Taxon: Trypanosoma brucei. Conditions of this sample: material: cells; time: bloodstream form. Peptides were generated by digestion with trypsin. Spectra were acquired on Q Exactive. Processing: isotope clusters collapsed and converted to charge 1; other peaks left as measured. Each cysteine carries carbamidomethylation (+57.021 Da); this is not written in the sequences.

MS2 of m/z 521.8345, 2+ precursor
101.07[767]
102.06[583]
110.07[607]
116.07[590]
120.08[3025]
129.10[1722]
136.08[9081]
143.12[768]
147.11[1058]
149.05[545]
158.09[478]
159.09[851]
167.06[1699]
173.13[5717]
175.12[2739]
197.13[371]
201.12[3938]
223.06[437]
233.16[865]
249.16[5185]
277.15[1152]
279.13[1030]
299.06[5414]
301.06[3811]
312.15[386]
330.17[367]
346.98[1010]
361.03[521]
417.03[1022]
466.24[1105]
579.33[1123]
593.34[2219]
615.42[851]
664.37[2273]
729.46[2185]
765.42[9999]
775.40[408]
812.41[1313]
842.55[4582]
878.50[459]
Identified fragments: 173.13: a_2, 842.55: y_7, 201.12: b_2, 175.12: y_1, 729.46: y_6, 615.42: y_5, 158.09: y_1-NH3
Potential peptides:
#1 TVLNTLILR (prob. 99%)
PTMs: none | Share of listed intensity explained: 25% | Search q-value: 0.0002 | Species: Trypanosoma brucei | Precursor neutral mass: 1041.654 Da | Order taken from the database: T1-V2, T5-L8